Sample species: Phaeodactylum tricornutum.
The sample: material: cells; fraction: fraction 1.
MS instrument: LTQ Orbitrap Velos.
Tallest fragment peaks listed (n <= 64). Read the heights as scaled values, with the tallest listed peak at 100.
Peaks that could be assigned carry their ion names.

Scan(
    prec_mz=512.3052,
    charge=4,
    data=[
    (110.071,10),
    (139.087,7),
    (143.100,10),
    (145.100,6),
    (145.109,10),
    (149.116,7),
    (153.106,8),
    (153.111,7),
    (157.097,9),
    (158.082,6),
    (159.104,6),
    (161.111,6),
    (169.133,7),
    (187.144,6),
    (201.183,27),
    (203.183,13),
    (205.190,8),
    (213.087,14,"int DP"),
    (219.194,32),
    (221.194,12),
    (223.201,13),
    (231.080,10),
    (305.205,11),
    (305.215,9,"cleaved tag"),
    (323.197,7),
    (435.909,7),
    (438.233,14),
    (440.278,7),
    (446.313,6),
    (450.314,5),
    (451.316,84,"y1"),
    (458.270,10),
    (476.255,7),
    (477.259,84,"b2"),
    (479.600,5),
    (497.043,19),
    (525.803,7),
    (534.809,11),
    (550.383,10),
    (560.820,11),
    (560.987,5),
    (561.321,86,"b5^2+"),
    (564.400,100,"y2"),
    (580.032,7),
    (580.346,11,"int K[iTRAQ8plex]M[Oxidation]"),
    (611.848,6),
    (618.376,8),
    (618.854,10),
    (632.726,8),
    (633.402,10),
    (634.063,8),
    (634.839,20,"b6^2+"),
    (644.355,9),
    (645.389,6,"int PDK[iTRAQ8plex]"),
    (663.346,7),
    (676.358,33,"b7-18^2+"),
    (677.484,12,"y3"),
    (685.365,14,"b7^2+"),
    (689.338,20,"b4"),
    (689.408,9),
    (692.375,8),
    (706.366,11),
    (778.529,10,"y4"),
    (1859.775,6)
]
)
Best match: [iTRAQ8plex]-GDPDK[iTRAQ8plex]M[Oxidation]TIIK[iTRAQ8plex] (very strong, 99%)
PTMs: an iTRAQ 8-plex tag on the N-terminus, an iTRAQ 8-plex tag on K5, oxidation on M6 and an iTRAQ 8-plex tag on K10 | Molecular formula: C69[13C]21H156N21[15N]3O26S | Share of listed intensity explained: 52% | Order not shown by the fragments: G1-D2, P3-D4